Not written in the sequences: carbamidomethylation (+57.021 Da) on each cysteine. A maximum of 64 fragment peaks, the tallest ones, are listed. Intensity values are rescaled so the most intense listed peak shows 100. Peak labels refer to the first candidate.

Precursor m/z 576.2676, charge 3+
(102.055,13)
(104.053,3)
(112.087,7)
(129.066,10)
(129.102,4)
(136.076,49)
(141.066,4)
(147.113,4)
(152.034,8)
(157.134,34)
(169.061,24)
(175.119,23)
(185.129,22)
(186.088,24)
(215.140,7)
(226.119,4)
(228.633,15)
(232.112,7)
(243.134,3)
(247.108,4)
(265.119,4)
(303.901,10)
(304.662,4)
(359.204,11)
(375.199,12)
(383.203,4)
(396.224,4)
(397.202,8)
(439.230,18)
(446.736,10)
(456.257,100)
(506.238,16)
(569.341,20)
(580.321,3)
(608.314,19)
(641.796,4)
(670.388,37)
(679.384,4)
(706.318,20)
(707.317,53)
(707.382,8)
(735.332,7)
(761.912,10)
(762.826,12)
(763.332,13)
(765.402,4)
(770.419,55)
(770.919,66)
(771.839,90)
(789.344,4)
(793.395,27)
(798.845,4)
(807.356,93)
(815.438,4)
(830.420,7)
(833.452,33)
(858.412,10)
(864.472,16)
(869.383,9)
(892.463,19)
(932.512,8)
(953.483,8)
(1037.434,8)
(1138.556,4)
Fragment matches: y1 = 175.119 | y3 = 375.199 | y4 = 506.238 | y6 = 706.318 | y7 = 869.383 | y10(2+) = 641.796 | y11(2+) = 707.317 | y12(2+) = 771.839 | y13(2+) = 807.356 | b2 = 185.129 | b7 = 858.412 | y12-H2O(2+) = 762.826 | y12-NH3(2+) = 763.332 | y13-NH3(2+) = 798.845 | a2 = 157.134 | a7 = 830.420 | imm. E = 102.055 | imm. M = 104.053 | imm. R-NH3 = 112.087 | imm. Y = 136.076
Peptide candidates: {"LAEMREQYEAMAER": "99%"}
Precursor mass error: -0.3 ppm
Explained intensity: 43%
Backbone bonds with an ion: 9 of 13
Neutral mass: 1725.781 Da
Stretches of unproven order: R5-Q7, E9-A10, A12-E13
Likely also present: GQPREPQVYTLPPSR [z=3] - b2 = 186.088 | y3 = 359.204 | y4 = 456.257 | y5 = 569.341 | y6 = 670.388 | b7 = 793.395 | y7 = 833.452 | b8 = 892.463

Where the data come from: The sample was obtained from Homo sapiens. Sample details: material: stimulated saliva; extract: LysC and trypsin digest; method: nano-LC C18 reversed phase, Q Exactive HF, top12 DDA HCD. Acquired with HCD fragmentation.